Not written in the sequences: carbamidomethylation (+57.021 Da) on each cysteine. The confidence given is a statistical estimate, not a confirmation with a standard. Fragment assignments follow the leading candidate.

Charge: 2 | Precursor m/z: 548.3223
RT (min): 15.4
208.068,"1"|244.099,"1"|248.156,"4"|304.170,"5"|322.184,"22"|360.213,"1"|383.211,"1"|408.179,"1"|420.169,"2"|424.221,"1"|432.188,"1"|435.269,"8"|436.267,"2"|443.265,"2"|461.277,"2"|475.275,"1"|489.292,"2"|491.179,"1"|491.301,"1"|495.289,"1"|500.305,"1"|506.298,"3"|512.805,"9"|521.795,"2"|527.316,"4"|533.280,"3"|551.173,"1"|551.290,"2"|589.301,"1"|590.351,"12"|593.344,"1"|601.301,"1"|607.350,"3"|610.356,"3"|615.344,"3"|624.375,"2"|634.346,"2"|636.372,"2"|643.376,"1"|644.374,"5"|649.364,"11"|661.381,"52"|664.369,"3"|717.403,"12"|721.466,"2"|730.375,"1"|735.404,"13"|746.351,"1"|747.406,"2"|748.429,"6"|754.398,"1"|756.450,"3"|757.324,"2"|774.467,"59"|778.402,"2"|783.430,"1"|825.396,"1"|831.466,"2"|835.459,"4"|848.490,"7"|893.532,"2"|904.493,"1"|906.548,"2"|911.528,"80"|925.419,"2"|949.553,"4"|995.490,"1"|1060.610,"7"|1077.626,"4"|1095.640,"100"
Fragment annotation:
m/z 248.156: y2
m/z 489.292: y4
m/z 590.351: y5
m/z 661.381: y6
m/z 774.467: y7
m/z 911.528: y8
m/z 512.805: y9²⁺
m/z 322.184: b3
m/z 435.269: b4
m/z 506.298: b5
m/z 607.350: b6
m/z 735.404: b7
m/z 848.490: b8
m/z 949.553: b9
m/z 475.275: b9²⁺
m/z 643.376: y6-H2O
m/z 756.450: y7-H2O
m/z 893.532: y8-H2O
m/z 304.170: b3-H2O
m/z 717.403: b7-H2O
m/z 831.466: b8-NH3
m/z 1095.640: p
Potential peptides:
1) ALHIATQLTK, firm, 99%
Molecular formula: C49H86N14O14; Theoretical neutral mass: 1094.6448 Da; Explained intensity: 79%; Bonds covered: 9 of 9; Source protein: NEDD8-activating enzyme E1 regulatory subunit (PDIGIT_LOCUS5538, A0A9W4UA82); Position in protein: 479-488; Organism: Periconia digitata; Peptide ends: one end was not made by the enzyme; Order not shown by the fragments: none

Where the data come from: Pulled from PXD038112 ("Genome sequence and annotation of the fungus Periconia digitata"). Species: Periconia digitata. Sample details: strain: Y3 (CNCM I-4278); material: mycelium. The proteins had been digested by trypsin. What were the spectra measured on? timsTOF Pro.